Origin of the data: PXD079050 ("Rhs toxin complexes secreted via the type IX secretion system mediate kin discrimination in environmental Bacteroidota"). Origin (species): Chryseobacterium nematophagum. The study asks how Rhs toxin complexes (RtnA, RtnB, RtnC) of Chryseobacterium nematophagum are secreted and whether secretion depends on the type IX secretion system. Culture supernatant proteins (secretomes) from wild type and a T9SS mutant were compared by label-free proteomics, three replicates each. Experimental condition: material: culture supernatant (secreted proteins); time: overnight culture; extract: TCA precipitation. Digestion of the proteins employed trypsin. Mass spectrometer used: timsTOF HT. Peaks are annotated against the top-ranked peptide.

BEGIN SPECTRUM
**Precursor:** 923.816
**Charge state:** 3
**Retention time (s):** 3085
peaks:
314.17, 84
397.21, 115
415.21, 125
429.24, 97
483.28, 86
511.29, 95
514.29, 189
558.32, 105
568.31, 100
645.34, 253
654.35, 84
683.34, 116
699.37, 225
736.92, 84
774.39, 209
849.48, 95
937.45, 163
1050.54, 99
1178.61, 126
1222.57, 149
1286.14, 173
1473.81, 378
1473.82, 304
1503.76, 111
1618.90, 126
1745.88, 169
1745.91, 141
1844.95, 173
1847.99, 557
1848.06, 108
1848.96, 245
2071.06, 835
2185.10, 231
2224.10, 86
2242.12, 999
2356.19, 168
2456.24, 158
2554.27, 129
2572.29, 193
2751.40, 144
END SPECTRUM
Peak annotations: 514.29 = y4 | 645.34 = y5 | 774.39 = y6 | 937.45 = y7 | 1050.54 = y8 | 1222.57 = y10 | 1503.76 = y13 | 1745.88 = y16 | 2071.06 = y19 | 2185.10 = y20 | 2242.12 = y21 | 2456.24 = y23 | 1286.14 = y24²⁺ | 314.17 = b3 | 415.21 = b4 | 699.37 = b7 | 2224.10 = y21-H2O | 2554.27 = y24-NH3 | 397.21 = b4-H2O | 429.24 = VDTL internal | 511.29 = PIDGK internal | 568.31 = PIDGKG internal
Possible identities:
1. VVDTLGNPIDGKGPIAGDLYEMPLER - 0.99
Mods: none | Formula: C122H197N31O40S | Calculated monoisotopic mass: 2768.4055 Da | Matched intensity: 60% | Cleavages seen: 14 of 25 | Residues the ladder does not order: P8-D10, G11-G13, P14-A16, G17-D18, P23-R26